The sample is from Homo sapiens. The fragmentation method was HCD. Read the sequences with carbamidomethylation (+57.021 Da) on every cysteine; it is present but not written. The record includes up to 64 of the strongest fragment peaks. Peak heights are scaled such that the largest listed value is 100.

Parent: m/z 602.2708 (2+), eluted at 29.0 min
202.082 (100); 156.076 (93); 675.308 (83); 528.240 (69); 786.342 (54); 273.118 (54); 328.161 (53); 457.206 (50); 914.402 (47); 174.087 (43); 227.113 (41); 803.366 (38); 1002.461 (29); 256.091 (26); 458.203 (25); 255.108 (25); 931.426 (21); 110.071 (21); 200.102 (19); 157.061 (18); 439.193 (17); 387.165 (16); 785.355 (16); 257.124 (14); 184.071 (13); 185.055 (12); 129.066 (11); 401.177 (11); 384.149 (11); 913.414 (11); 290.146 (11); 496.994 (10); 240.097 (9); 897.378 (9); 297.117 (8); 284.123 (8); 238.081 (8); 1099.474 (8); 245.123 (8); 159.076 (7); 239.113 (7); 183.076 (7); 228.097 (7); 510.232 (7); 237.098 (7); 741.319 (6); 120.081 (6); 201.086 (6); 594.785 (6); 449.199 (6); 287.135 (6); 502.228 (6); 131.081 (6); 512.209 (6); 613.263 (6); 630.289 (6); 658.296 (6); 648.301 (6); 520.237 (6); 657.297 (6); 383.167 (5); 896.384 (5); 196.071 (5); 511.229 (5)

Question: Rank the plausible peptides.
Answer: NSAQQFAETAH (99%)

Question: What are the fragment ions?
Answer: 202.082: b2; 156.076: y1; 675.308: y6; 528.240: y5; 786.342: y7-NH3; 273.118: b3; 328.161: y3; 457.206: y4; 914.402: y8-NH3; 174.087: a2; 227.113: y2; 803.366: y7; 1002.461: y9; 256.091: b3-NH3; 255.108: b3-H2O; 931.426: y8; 110.071: immonium H; 200.102: internal AQ; 439.193: y4-H2O; 785.355: y7-H2O; 257.124: internal QQ; 184.071: b2-H2O; 185.055: b2-NH3; 401.177: b4; 384.149: b4-NH3; 913.414: y8-H2O; 245.123: a3; 159.076: internal SA; 183.076: internal AE-H2O; 510.232: y5-H2O; 120.081: immonium F; 201.086: internal AE; 449.199: internal FAET; 287.135: internal SAQ; 131.081: internal SA-CO; 512.209: b5-NH3; 658.296: b6-H2O; 657.297: y6-H2O; 383.167: b4-H2O; 511.229: b5-H2O

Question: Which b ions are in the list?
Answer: b2, b3 and b4.